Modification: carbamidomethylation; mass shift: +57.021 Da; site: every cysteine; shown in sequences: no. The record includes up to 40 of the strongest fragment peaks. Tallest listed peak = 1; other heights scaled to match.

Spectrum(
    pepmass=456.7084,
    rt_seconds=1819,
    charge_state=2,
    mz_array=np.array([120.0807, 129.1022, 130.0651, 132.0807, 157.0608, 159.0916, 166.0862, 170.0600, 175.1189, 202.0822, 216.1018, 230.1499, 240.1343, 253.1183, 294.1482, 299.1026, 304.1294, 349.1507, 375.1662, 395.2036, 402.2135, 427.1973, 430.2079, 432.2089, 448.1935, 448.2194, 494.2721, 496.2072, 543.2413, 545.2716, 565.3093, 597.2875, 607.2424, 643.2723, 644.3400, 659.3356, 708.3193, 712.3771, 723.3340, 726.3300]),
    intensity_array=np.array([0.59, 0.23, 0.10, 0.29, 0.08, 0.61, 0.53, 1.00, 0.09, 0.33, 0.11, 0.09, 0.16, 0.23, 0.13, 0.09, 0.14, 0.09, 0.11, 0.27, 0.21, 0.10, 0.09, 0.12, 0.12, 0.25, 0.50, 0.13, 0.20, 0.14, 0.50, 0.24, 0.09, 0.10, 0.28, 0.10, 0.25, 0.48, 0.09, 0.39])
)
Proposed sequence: WEKTDSF (0.99)
Mods: none
Monoisotopic mass: 911.4025 Da
Error: -0.3 ppm
Precursor neutral mass: 911.402 Da
Residues the ladder does not order: K3-T4
Peaks accounted for:
- y1, 166.09
- y2, 253.12
- y5, 597.29
- y6, 726.33
- b4, 545.27
- y6-H2O, 708.32
- b3-NH3, 427.20
- b5-NH3, 643.27
- precursor-NH3²⁺, 448.19
- internal-KTDS, 432.21
- immonium F, 120.08
- immonium W, 159.09

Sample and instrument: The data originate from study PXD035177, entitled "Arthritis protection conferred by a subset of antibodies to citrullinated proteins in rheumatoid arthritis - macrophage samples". Origin (species): Mus musculus. Recorded for this sample: material: macrophage protein extract; treatment: LPS stimulation overnight; dose: 500 ng/ml LPS; extract: immunoprecipitation with biotinylated monoclonal antibody. Digest: trypsin. How were the spectra acquired? On Orbitrap Fusion Lumos, using HCD.